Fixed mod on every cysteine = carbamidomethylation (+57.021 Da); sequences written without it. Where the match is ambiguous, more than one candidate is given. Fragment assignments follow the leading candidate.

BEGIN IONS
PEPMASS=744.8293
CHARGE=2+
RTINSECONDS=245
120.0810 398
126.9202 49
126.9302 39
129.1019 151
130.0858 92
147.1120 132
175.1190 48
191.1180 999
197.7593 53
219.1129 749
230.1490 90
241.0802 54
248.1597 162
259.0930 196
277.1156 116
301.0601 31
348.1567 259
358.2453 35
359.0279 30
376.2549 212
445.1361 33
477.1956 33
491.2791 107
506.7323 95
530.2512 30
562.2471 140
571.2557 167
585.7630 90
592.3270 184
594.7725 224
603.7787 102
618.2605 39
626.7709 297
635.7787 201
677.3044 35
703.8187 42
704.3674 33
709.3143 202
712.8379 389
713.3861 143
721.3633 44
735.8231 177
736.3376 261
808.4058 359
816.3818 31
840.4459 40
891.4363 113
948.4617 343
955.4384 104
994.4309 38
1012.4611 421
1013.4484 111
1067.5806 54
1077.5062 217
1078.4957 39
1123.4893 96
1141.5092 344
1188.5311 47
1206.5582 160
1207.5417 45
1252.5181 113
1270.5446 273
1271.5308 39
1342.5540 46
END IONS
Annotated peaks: 191.1180 = a2, 219.1129 = b2, 1012.4611 = y9, 120.0810 = immonium F, 808.4058 = y7, 1141.5092 = y10, 948.4617 = y9-CH4SO, 626.7709 = y11-H2O(2+), 1270.5446 = y11, 348.1567 = b3, 1077.5062 = y10-CH4SO, 376.2549 = y3, 709.3143 = y12(2+), 635.7787 = y11(2+), 259.0930 = int. EE, 592.3270 = y5, 735.8231 = precursor-H2O(2+), 571.2557 = y10(2+), 248.1597 = y2, 129.1019 = y1-H2O, 562.2471 = y10-H2O(2+), 147.1120 = y1, 277.1156 = int. FE, 1252.5181 = y11-H2O, 891.4363 = y8-CH4SO, 491.2791 = y4, 955.4384 = y8, 603.7787 = y11-CH4SO(2+), 1123.4893 = y10-H2O, 506.7323 = y9(2+), 130.0858 = y1-NH3, 230.1490 = y2-H2O, 241.0802 = int. EE-H2O, 1342.5540 = b12, 721.3633 = y6, 358.2453 = y3-H2O, 477.1956 = b4
Potential peptides:
#1 AFEEGM(ox)SETDKTK 99%
Mass error: -0.6 ppm
Share of listed intensity explained: 78%
Backbone bonds with an ion: 12 of 12
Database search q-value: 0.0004
Observed mass: 1487.644 Da
Stretches of unproven order: none

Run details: enzyme=trypsin. Dissociation method: HCD.